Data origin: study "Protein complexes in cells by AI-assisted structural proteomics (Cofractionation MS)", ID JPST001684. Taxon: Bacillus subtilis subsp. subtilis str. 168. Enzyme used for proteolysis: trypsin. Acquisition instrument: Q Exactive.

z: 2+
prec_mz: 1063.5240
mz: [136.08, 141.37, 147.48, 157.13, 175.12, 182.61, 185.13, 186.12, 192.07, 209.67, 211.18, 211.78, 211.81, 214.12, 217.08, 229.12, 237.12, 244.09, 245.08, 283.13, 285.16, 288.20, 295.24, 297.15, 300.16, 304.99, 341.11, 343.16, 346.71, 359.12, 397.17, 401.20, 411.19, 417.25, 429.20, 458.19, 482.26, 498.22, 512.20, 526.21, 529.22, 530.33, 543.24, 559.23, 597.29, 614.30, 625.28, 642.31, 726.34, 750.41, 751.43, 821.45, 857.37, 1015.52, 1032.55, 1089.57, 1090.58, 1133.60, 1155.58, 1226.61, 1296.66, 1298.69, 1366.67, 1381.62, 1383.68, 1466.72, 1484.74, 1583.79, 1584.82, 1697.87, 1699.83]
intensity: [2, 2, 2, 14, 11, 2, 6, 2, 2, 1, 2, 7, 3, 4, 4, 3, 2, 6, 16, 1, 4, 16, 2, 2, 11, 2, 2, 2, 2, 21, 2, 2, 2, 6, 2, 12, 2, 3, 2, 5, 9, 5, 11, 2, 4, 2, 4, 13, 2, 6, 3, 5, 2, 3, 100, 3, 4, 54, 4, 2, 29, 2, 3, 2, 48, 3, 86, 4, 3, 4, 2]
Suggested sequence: AIDENVTSYTPNAGYLELR
P(correct): 99%
Alternative assignments: nothing close
Modified residues: none
Molecular formula: C93H144N24O33
Explained intensity: 85%
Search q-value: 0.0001
Protein's organism: Bacillus subtilis
Neutral mass: 2125.033 Da
Peaks accounted for: {"175.12": "y1+", "288.20": "y2+", "417.25": "y3+", "530.33": "y4+", "750.41": "y6+", "821.45": "y7+", "1032.55": "y9+", "1133.60": "y10+", "1296.66": "y11+", "1383.68": "y12+", "1484.74": "y13+", "185.13": "b2+", "300.16": "b3+", "429.20": "b4+", "543.24": "b5+", "642.31": "b6+", "1015.52": "y9-NH3+", "1366.67": "y12-NH3+", "1466.72": "y13-H2O+", "411.19": "b4-H2O+", "526.21": "b5-NH3+", "625.28": "b6-NH3+", "726.34": "b7-NH3+", "157.13": "a2+", "401.20": "a4+", "186.12": "internal-NV-CO", "214.12": "internal-NV", "217.08": "internal-DE-CO", "229.12": "internal-ID", "244.09": "internal-EN", "245.08": "internal-DE", "341.11": "internal-DEN-H2O", "343.16": "internal-ENV", "359.12": "internal-DEN", "458.19": "internal-DENV", "136.08": "immonium Y"}